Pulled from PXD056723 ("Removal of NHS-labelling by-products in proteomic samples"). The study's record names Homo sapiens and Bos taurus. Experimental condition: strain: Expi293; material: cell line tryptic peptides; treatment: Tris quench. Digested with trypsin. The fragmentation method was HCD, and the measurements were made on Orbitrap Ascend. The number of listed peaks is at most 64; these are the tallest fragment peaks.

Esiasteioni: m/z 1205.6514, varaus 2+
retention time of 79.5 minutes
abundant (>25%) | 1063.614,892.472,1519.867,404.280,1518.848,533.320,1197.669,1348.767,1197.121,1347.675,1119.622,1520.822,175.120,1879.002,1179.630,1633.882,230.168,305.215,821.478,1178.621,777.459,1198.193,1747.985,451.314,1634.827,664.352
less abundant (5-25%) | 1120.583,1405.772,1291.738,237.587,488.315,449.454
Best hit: (tmtpro)-VEMLDNLLDIEVAYSLLR (0.99)
Molecular formula: C102[13C]7H181N23[15N]2O33S | Calculated monoisotopic mass: 2409.3150 Da | Precursor error: -11.1 ppm | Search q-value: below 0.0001 | Order taken from the database: M3-L4, N6-L7, I10-E11, V12-Y14, S15-L17
Matched peaks: {"1063.614": "y9", "892.472": "b5", "404.280": "b1", "1518.848": "y13", "533.320": "b2", "1119.622": "b7", "175.120": "y1", "1179.630": "y10 13C", "1633.882": "y14", "305.215": "tag ion", "821.478": "y7", "1178.621": "y10", "777.459": "b4", "1291.738": "y11", "488.315": "y4"}